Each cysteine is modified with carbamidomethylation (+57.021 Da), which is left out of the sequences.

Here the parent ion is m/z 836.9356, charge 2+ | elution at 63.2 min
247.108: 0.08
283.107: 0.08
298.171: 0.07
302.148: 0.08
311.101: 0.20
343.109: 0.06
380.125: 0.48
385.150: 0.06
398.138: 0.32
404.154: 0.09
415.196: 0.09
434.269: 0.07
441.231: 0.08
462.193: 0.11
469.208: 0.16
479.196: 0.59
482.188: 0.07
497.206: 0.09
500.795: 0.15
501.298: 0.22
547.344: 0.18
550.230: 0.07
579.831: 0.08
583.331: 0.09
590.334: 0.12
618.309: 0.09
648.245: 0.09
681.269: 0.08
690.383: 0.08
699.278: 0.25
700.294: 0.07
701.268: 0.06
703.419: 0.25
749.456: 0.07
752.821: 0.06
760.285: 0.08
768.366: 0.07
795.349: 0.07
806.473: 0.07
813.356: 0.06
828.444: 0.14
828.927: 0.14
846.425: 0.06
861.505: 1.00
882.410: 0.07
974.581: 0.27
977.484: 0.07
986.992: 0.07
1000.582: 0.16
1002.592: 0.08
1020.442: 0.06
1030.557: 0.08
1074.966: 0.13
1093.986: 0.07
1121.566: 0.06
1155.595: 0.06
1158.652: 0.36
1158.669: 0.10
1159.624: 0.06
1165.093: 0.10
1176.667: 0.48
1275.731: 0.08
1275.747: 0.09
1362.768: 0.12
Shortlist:
1. M[Oxidation]YSVW[Oxidation]IGGSILSSLK 0.90
Calculated mass: 1671.8542 Da | Protein match: Actin, cytoplasmic 2 (NEF87_003313, A0ABY6HUK8) | Protein positions: 339-353 | Measured neutral mass: 1671.857 Da | Order not shown by the fragments: M1-Y2, G7-I10, L11-K15
Annotated peaks: 247.11 b(2)-CH4SO; 283.11 a(2); 302.15 internal VW[Oxidation]; 311.10 b(2); 380.13 b(3)-H2O; 398.14 b(3); 469.21 a(4); 479.20 b(4)-H2O; 497.21 b(4); 547.34 y(5); 579.83 y(11)-H2O^2; 681.27 b(5)-H2O; 699.28 b(5); 861.51 y(9); 974.58 y(10); 1158.65 y(11)-H2O; 1159.62 y(11)-NH3; 1176.67 y(11); 1275.73 y(12); 1362.77 y(13)

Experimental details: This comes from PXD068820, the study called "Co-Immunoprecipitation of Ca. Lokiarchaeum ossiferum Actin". The sample derives from Candidatus Lokiarchaeum ossiferum. Experimental condition: material: formaldehyde-crosslinked cell lysate; treatment: anti-Lokiactin antibody pull-down; extract: immunoprecipitation, on-bead digest. Peptides were generated by digestion with trypsin. Note that the instrument was timsTOF HT.